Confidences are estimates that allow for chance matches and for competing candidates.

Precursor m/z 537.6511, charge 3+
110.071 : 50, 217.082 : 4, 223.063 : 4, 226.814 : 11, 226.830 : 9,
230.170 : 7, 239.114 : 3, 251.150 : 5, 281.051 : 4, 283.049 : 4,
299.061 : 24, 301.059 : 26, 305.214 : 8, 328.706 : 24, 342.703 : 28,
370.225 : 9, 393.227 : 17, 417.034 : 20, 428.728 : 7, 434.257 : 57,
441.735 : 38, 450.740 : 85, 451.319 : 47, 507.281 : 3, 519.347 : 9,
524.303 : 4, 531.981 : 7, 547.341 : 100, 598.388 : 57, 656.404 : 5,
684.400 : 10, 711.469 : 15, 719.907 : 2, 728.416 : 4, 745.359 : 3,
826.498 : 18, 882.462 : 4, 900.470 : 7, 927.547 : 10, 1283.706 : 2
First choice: [TMTpro]-ELHTDIFK[TMTpro]
Confidence: secure
PTMs: a TMTpro tag on the N-terminus and a TMTpro tag on K8; Formula: C62[13C]14H121N13[15N]4O20; Theoretical neutral mass: 1609.9325 Da; Precursor error: -0.6 ppm; Explained intensity: 77%; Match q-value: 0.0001; Protein: histidine kinase (Bd3779, Q6MGY7); Organism: Bdellovibrio bacteriovorus; Neutral mass: 1609.931 Da
Assigned peaks:
110.071 : 50 "Imm-H", 217.082 : 4 "int(TD)", 223.063 : 4 "none", 226.814 : 11 "none", 226.830 : 9 "none",
230.170 : 7 "none", 239.114 : 3 "int(HT)", 251.150 : 5 "int(LH)", 281.051 : 4 "none", 283.049 : 4 "none",
299.061 : 24 "none", 301.059 : 26 "none", 305.214 : 8 "cleaved tag", 328.706 : 24 "none", 342.703 : 28 "b3(2+)",
370.225 : 9 "none", 393.227 : 17 "b4(2+)", 417.034 : 20 "none", 428.728 : 7 "none", 434.257 : 57 "b1",
441.735 : 38 "b5-18(2+)", 450.740 : 85 "b5(2+)", 451.319 : 47 "y1", 507.281 : 3 "b6(2+)", 519.347 : 9 "a2",
524.303 : 4 "none", 531.981 : 7 "none", 547.341 : 100 "b2", 598.388 : 57 "y2", 656.404 : 5 "a3",
684.400 : 10 "b3", 711.469 : 15 "y3", 719.907 : 2 "none", 728.416 : 4 "none", 745.359 : 3 "none",
826.498 : 18 "y4", 882.462 : 4 "b5-18", 900.470 : 7 "b5", 927.547 : 10 "y5", 1283.706 : 2 "none"

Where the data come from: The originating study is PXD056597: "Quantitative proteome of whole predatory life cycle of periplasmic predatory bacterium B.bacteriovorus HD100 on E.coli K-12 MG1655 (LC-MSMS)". Source organism: Bdellovibrio bacteriovorus HD100. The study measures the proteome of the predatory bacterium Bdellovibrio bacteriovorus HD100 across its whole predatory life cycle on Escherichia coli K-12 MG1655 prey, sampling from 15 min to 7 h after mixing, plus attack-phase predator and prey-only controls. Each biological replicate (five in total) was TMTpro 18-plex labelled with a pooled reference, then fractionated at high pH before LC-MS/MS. Conditions of this sample: strain: HD100 and K-12 MG1655; material: cell pellet; genotype: wild type; medium: Ca/HEPES buffer. Digestion of the proteins employed trypsin. Mass spectrometer: Orbitrap Fusion Lumos.